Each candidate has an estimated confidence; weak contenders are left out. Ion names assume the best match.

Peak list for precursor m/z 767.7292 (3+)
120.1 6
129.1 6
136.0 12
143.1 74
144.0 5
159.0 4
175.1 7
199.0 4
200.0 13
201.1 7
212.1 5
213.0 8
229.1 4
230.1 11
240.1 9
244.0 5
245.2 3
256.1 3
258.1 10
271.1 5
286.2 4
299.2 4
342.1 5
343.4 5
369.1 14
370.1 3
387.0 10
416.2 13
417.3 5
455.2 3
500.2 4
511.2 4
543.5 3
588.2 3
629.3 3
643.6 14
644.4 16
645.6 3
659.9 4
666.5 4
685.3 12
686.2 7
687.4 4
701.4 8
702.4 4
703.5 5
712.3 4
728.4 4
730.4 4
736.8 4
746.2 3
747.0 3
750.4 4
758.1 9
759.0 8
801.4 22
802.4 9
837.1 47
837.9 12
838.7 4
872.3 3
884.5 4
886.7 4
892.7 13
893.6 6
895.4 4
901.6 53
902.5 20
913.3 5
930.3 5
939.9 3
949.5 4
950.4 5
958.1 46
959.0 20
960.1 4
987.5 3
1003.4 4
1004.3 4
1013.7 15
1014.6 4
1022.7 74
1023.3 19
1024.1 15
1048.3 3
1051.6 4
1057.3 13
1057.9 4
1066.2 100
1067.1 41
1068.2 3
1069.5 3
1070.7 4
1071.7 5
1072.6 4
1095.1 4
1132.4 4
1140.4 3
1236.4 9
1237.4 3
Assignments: y1 +R 175.1, y3 +LQ 416.2, y5 +GD 588.2, y11²⁺ 643.6, y12²⁺ +D 701.4, y13²⁺ +I 758.1, y14²⁺ +S 801.4, y15²⁺ +A 837.1, y16²⁺ +E 901.6, y17²⁺ +L 958.1, y18²⁺ +E 1022.7, y19²⁺ +S 1066.2, b2 +[Carbamidomethyl]-IS 258.1, b3 +E 387.0, b4 +L 500.2, b5 +E 629.3, y6-NH3 685.3, y16-H2O²⁺ 892.7, y18-H2O²⁺ 1013.7, y19-H2O²⁺ 1057.3, b2-H2O 240.1, b3-H2O 369.1, a1 143.1, a2 230.1, b3-H2O M+1 370.1, y3 M+1 417.3, y6-NH3 M+1 686.2
Candidates, best first:
#1 [Carbamidomethyl]-ISELEASIDSLRVENGDLQR	leaning
Observed mass: 2300.166 Da

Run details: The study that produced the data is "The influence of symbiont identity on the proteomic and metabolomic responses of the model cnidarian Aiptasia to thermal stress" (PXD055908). Sample source (organism): Exaiptasia diaphana. Sample details: material: host tissue fraction (symbionts removed). Proteins were cut into peptides with trypsin. Instrument used: Orbitrap Fusion Lumos. Fragmentation used: HCD. Fragment tolerance: 0.5 m/z.